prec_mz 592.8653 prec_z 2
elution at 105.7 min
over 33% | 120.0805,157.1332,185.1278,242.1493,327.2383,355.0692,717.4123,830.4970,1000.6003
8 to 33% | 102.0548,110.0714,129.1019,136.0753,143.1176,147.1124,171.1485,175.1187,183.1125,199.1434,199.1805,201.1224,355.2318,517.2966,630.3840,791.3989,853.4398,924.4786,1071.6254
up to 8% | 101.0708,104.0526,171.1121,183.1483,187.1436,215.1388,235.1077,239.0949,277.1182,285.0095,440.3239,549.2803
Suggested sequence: LAGIISIGDVVK (99%)
Modifications: none; Theoretical neutral mass: 1183.7176 Da; Bond coverage: 7 of 11; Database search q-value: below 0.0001
Labelled peaks: y1-H2O at 129.1019, internal-GI-CO at 143.1176, y1 at 147.1124, a2 at 157.1332, internal-GI at 171.1121, internal-VV-CO at 171.1485, internal-IS-H2O at 183.1125, b2 at 185.1278, internal-VV at 199.1434, internal-IS at 201.1224, b3 at 242.1493, y3-H2O at 327.2383, b4 at 355.2318, y5 at 517.2966, y6 at 630.3840, y7 at 717.4123, y8 at 830.4970, y10 at 1000.6003

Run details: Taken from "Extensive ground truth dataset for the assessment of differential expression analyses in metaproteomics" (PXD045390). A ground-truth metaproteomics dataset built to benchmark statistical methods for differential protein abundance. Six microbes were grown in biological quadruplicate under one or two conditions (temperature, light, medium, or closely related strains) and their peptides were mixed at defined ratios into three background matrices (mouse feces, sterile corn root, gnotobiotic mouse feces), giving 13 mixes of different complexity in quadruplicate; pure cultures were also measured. Peptides were generated by digestion with trypsin. The mass spectrometer used was Orbitrap Exploris 480, with HCD as the fragmentation method.